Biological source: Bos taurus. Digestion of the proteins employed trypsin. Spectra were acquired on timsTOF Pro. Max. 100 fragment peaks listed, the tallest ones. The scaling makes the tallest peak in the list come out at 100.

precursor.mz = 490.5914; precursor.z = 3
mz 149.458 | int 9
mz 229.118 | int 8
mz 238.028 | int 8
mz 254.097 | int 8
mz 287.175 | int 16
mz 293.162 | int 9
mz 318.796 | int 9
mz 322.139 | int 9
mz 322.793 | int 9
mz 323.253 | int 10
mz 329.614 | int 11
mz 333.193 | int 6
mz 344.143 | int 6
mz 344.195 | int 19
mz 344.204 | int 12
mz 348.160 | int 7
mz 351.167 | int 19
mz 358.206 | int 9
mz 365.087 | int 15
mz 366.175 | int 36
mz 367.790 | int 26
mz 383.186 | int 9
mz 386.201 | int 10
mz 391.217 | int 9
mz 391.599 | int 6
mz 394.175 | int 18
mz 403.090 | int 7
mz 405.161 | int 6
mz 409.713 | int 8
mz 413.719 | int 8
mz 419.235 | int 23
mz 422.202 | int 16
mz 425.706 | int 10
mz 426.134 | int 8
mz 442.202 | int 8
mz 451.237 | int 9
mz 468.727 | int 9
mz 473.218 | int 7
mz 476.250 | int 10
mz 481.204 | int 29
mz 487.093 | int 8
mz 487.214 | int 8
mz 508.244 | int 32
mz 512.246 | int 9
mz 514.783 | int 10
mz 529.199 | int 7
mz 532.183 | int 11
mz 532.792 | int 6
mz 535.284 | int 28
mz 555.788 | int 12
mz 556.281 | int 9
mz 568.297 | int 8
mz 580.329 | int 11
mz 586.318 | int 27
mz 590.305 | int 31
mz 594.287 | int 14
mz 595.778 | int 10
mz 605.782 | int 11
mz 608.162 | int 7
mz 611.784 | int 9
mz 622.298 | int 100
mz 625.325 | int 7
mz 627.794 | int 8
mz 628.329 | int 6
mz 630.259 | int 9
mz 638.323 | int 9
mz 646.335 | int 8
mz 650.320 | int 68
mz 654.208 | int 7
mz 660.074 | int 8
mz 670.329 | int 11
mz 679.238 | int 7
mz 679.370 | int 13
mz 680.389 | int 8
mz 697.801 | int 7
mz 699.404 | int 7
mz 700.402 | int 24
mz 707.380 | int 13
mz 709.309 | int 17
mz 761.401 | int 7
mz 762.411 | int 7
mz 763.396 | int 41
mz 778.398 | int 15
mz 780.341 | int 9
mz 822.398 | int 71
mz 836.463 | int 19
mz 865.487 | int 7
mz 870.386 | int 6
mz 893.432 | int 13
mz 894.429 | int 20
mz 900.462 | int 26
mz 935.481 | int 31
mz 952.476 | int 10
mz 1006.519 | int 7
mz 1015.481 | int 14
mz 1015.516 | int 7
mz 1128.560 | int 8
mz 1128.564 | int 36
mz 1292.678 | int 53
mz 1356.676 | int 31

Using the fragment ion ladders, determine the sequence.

Given a precursor m/z of 490.5914 and a charge of 3+, the neutral mass equals 1468.752 Da.

y series, reading in from the C-terminus, initial value water plus a proton (19.018):
y 351.167: +332.149 = a gap, left open
y 422.202: +71.035 = A
y 535.284: +113.082 = L/I
y 650.320: +115.036 = D
y 763.396: +113.076 = L/I
y 900.462: +137.066 = H
y 1015.481: +115.019 = D
y 1128.564: +113.083 = L/I
y 1356.676: +228.112 = a mass that would fit D + L/I, or E + V, or M + P
Delta (MH+ - last y): 113.08 = L/I

Partial sequence: L[228.112]LDHLDLA[332.149]. Mass does not tell L from I, so L stands for either.

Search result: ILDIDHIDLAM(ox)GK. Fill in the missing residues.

LD weighs 228.111, for the gap of 228.112.
M(ox)GK weighs 332.152, for the gap of 332.149.
Its calculated mass is 1468.760 Da, and the precursor gives 1468.752.

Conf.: secure, 99%
Fragment annotation:
| m/z | ion |
|---|---|
| 622.298 | y11++ |
| 650.320 | y6 |
| 1292.678 | y12-CH4SO |
| 763.396 | y7 |
| 366.175 | int(IDH) |
| 1128.564 | y10 |
| 508.244 | y9++ |
| 1356.676 | y12 |
| 935.481 | b8 |
| 481.204 | int(DIDH) |
| 535.284 | y5 |
| 586.318 | y6-CH4SO |
| 900.462 | y8 |
| 351.167 | y3 |
| 422.202 | y4 |
| 1015.481 | y9 |
| 555.788 | y10-H2O++ |
| 670.329 | y12-NH3++ |
| 358.206 | y4-CH4SO |
| 699.404 | y7-CH4SO |
| 344.143 | int(DID) |